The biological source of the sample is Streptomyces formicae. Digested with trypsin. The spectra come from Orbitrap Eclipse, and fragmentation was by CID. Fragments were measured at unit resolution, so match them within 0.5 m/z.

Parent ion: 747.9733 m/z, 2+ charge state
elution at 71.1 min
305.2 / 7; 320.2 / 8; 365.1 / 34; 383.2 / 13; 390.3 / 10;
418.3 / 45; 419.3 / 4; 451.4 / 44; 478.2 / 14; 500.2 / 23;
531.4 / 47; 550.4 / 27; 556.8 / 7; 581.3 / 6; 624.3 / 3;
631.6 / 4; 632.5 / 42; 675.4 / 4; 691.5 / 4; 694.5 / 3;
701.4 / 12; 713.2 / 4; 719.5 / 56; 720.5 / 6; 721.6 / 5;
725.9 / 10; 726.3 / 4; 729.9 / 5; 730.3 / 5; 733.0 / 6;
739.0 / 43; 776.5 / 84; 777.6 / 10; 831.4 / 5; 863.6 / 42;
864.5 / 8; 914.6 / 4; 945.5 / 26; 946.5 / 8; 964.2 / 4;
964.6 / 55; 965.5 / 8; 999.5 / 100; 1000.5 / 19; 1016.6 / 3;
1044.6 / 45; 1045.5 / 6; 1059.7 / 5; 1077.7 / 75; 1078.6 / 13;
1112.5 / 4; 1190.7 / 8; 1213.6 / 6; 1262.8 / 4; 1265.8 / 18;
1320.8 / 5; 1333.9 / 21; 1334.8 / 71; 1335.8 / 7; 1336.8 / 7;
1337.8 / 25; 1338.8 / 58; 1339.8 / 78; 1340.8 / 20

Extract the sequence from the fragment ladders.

Converting the precursor at m/z 747.9733 (2+) to neutral mass gives 1493.932 Da.

y series, C-terminal end first, starting from the mass of water plus a proton (19.018):
y1 451.4: +432.4 = K(+304.21)
y2 550.4: +99.0 = V
y4 776.5: +226.1 = possibly E + P, or L/I + L/I
y5 863.6: +87.1 = S
y6 964.6: +101.0 = T
y7 1077.7: +113.1 = L/I
From the last y ion to the whole peptide (MH+): 417.2 = L/I with the terminal +304.21

b ladder, read from the N-terminal end, beginning with a proton (1.007):
b1 418.3: +417.3 = L/I with the terminal +304.21
b2 531.4: +113.1 = L/I
b3 632.5: +101.1 = T
b4 719.5: +87.0 = S
b6 945.5: +226.0 = possibly E + P, or L/I + L/I
b7 1044.6: +99.1 = V
Remainder from the last b ion to MH+ minus water: 432.3 = K(+304.21)

The steps fix (tmtpro)-LLTS[226.0 Da]VK(tmtpro), where a mass stands for residues that they leave open. L stands for leucine or isoleucine, which have the same mass.

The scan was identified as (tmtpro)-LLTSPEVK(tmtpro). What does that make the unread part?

PE accounts for the 226.0 gap (calc. 226.095).
Calculated mass 1493.931 Da; observed 1493.932 Da.

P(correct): 99%
Assigned peaks: 390.3 = a1, 418.3 = b1, 419.3 = b1 iso1, 451.4 = y1, 531.4 = b2, 550.4 = y2, 632.5 = b3, 691.5 = a4, 701.4 = b4-H2O, 719.5 = b4, 720.5 = b4 iso1, 739.0 = p-H2O^2, 776.5 = y4, 777.6 = y4 iso1, 863.6 = y5, 864.5 = y5 iso1, 945.5 = b6, 964.6 = y6, 965.5 = y6 iso1, 1016.6 = a7, 1044.6 = b7, 1045.5 = b7 iso1, 1059.7 = y7-H2O, 1077.7 = y7, 1078.6 = y7 iso1